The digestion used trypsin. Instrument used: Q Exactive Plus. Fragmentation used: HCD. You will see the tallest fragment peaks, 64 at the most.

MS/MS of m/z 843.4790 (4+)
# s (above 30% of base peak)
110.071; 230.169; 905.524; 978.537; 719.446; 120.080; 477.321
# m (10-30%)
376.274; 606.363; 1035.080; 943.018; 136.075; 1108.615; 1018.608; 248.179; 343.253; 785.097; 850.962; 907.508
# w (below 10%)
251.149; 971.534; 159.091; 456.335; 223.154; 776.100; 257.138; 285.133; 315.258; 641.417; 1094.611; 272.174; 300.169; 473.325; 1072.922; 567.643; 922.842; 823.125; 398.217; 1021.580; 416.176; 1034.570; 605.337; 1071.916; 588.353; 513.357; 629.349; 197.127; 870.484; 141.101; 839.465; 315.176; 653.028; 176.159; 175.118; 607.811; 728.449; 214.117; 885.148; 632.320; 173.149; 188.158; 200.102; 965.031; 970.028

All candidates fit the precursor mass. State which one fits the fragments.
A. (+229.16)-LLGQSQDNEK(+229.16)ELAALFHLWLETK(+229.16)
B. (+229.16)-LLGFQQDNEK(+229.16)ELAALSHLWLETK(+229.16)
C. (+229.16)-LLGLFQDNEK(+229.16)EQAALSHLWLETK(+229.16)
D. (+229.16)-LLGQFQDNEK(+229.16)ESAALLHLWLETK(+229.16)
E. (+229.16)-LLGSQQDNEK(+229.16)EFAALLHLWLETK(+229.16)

The answer is A.

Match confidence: 99%
Ions assigned: 110.07 (imm. H) | 230.17 (intact tag) | 905.52 (y5) | 978.54 (b14 2+) | 719.45 (y4) | 120.08 (imm. F) | 477.32 (y2) | 376.27 (y1) | 606.36 (y3) | 1035.08 (b15 2+) | 943.02 (b13 2+) | 1108.62 (b16 2+) | 1018.61 (y6) | 343.25 (b1) | 785.10 (b17 3+) | 850.96 (b11 2+) | 907.51 (b12 2+) | 251.15 (internal-HL) | 971.53 (b7) | 159.09 (imm. W) | 456.34 (b2) | 223.15 (internal-HL-CO) | 257.14 (internal-FH-CO) | 285.13 (internal-FH) | 315.26 (a1) | 641.42 (b4) | 272.17 (internal-LW-CO) | 300.17 (internal-LW) | 398.22 (internal-LFH) | 588.35 (y3-H2O) | 513.36 (b3) | 728.45 (b5) | 970.03 (b14-NH3 2+)